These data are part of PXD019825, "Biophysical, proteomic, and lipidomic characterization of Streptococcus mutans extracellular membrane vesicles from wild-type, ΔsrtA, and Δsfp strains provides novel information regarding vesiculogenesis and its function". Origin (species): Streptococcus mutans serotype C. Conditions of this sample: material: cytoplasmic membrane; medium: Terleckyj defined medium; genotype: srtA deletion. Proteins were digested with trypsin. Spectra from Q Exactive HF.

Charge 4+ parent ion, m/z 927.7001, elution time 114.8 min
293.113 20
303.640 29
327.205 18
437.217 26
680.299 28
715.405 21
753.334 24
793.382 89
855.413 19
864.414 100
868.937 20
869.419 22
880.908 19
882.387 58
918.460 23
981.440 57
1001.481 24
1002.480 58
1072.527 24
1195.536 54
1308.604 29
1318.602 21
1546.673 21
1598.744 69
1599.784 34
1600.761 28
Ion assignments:
- 437.217: y3 +FDR
- 680.299: y5 +NE
- 793.382: y6 +L
- 864.414: y7 +A
- 1001.481: y8 +H
- 1072.527: y9 +A
- 1546.673: y13
- 327.205: VIN internal
- 1002.480: y8 iso1
Proposed peptide: LAYEIQDFREGLYHVINVETEDAHALNEFDR with an M+1 precursor
Match probability: 50%
Runners-up: LAYEIQ[Deamidated]DFREGLYHVINVETEDAHALNEFDR, probability 5%; other, probability 45%